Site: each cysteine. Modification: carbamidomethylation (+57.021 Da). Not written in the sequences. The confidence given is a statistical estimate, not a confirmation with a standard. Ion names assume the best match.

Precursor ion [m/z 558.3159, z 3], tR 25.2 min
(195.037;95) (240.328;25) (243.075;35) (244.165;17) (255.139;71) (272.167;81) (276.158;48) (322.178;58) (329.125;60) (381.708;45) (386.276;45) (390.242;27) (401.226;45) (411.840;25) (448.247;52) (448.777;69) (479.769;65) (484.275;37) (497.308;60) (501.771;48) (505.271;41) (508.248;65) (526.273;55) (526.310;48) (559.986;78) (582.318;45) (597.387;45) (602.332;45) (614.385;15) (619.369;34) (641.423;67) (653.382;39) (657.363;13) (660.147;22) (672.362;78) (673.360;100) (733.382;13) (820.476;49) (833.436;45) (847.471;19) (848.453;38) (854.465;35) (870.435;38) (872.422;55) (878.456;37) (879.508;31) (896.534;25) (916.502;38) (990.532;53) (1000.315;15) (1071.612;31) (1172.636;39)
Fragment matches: {"276.158": "y2", "672.362": "y6", "1071.612": "y10", "1172.636": "y11", "602.332": "b5", "673.360": "b6", "243.075": "b2-17"}
Peptide call: MQKITASLKPAEVEK, probability 0.90
Modifications: none
Formula: C73H129N19O23S
Organism: Caulobacter vibrioides
Neutral mass: 1671.926 Da
Order not shown by the fragments: M1-I4, S7-K9, P10-V13, E14-K15

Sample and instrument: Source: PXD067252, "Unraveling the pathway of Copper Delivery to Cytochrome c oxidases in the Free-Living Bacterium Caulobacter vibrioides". Sampled organism(s): Caulobacter vibrioides NA1000. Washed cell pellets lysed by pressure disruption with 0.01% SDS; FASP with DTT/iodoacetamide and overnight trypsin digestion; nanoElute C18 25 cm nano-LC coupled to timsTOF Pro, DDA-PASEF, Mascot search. The sample: strain: NA1000; material: whole cells. Protease used: trypsin. Instrument: timsTOF Pro.